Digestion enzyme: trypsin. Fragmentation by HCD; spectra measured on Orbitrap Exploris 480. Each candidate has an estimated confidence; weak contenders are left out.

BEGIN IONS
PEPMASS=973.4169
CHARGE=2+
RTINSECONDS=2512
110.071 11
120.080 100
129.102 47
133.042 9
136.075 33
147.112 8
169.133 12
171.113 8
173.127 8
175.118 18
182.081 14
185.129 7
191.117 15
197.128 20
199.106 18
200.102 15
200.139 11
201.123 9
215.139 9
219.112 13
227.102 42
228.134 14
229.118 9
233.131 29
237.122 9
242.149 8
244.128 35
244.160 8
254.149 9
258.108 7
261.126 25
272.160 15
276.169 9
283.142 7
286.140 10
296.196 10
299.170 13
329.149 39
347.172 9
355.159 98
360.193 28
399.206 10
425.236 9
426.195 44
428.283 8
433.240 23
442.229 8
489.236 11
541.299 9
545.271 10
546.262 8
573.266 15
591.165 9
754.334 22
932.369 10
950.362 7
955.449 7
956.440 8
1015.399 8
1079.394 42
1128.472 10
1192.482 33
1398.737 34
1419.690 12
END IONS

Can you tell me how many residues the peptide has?
16 amino acid residues.

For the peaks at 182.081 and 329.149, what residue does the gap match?
The distance between the peaks is 147.068, which fits the residue mass of phenylalanine (F), 147.068.

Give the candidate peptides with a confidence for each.
M(ox)IVEGEC(cam)DELPEQAFY
Certainty: very high

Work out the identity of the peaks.
120.080 is Imm-F; 133.042 is Imm-C(cam); 136.075 is Imm-Y; 182.081 is y1; 197.128 is b2-CH4SO; 233.131 is a2; 261.126 is b2; 286.140 is internal-VEG; 296.196 is b3-CH4SO; 329.149 is y2; 347.172 is internal-QAF; 355.159 is internal-PEQ; 360.193 is b3; 425.236 is b4-CH4SO; 426.195 is internal-PEQA; 489.236 is b4; 546.262 is b5; 573.266 is internal-PEQAF; 754.334 is y6; 950.362 is b8; 1015.399 is b9-CH4SO; 1079.394 is b9; 1192.482 is b10

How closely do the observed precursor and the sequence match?
The calculated value is m/z 973.4133, and the resulting error is +3.7 ppm.